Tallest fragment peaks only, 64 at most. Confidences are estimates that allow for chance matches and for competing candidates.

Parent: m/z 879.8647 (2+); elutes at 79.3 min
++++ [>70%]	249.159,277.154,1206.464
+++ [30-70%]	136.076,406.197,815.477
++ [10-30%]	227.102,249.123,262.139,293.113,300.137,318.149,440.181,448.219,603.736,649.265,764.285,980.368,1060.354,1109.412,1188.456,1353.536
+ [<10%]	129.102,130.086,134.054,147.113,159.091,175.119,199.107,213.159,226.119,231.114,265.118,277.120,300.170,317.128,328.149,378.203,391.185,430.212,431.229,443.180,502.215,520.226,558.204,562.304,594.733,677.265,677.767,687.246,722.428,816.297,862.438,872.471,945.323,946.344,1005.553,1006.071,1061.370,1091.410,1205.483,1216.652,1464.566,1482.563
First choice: IYEFPETDDEEEN(deam)K
Probability: 99%
Molecular formula: C76H107N15O33
Mass error: -0.4 ppm
Intensity explained: 78%
Cleavages seen: 11 of 13
Taxon: Mus musculus
Neutral mass: 1757.715 Da
Explained peaks:
* 129.102 = y1-18
* 130.086 = y1-17
* 136.076 = imm(Y)
* 147.113 = y1
* 199.107 = int(PE-28)
* 227.102 = int(PE)
* 249.123 = int(EF-28)
* 249.159 = a2
* 262.139 = y2
* 265.118 = int(YE-28)
* 277.120 = int(EF)
* 277.154 = b2
* 293.113 = int(YE)
* 328.149 = int(PET)
* 378.203 = a3
* 391.185 = y3
* 406.197 = b3
* 440.181 = int(YEF)
* 443.180 = int(PETD)
* 502.215 = y4-18
* 520.226 = y4
* 558.204 = int(PETDD)
* 594.733 = y10-18^2+
* 603.736 = y10^2+
* 649.265 = y5
* 677.265 = y11^2+
* 677.767 = y11^2+ 13C
* 687.246 = int(PETDDE)
* 764.285 = y6
* 980.368 = y8
* 1091.410 = y9-18
* 1109.412 = y9
* 1188.456 = y10-18
* 1206.464 = y10
* 1353.536 = y11
* 1464.566 = y12-18
* 1482.563 = y12

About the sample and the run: In terms of species, the sample is from Mus musculus. Conditions of this sample: genotype: wild type. Proteins were cut into peptides with trypsin. The peptide ions were fragmented by HCD; the mass spectrometer was Q Exactive Plus.